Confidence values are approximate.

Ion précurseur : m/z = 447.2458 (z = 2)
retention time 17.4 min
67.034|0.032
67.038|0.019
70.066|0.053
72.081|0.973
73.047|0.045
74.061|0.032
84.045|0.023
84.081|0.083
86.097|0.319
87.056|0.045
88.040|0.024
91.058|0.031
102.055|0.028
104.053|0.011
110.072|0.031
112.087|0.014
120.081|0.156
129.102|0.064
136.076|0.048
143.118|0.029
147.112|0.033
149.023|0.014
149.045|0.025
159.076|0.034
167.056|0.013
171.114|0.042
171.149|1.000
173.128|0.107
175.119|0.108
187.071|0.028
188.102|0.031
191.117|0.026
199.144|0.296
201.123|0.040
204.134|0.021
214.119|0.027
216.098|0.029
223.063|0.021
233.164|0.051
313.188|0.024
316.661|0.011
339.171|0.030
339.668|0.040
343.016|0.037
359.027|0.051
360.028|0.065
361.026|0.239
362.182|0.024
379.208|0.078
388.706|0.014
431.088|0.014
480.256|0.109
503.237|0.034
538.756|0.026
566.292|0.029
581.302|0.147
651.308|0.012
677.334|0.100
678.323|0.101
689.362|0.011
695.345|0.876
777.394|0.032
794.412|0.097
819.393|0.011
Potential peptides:
- VVNTTGFR | confident
Modified residues: none | Molecular formula: C39H64N12O12 | Calculated monoisotopic mass: 892.4767 Da | Precursor error: +0.4 ppm | Bonds covered: 6 of 7 | Source protein: Adenylyl cyclase-associated protein (NEZAVI_LOCUS9185, A0A9P0HDI7) | Position in protein: 2-9 | Protein's organism: Nezara viridula | Measured neutral mass: 892.477 Da
Peak annotations: 72.081 = imm. V, 74.061 = imm. T, 87.056 = imm. N, 112.087 = imm. R-NH3, 120.081 = imm. F, 159.076 = int TG, 171.149 = a2, 175.119 = y1, 188.102 = int NT-CO, 199.144 = b2, 214.119 = int VN, 216.098 = int NT, 313.188 = b3, 339.171 = y6-H2O++, 339.668 = y6-NH3++, 362.182 = y3-NH3, 379.208 = y3, 388.706 = y7-H2O++, 480.256 = y4, 581.302 = y5, 677.334 = y6-H2O, 678.323 = y6-NH3, 695.345 = y6, 777.394 = y7-NH3, 794.412 = y7

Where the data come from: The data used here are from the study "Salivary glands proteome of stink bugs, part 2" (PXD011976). The biological material was derived from Nezara viridula. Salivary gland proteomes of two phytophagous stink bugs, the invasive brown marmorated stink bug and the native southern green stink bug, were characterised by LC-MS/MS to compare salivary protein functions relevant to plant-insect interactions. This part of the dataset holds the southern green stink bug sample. Conditions of this sample: material: salivary glands; sex and stage: mature female; extract: soluble protein extract, trypsin digest. Digestion: trypsin. The instrument used was Q Exactive Plus.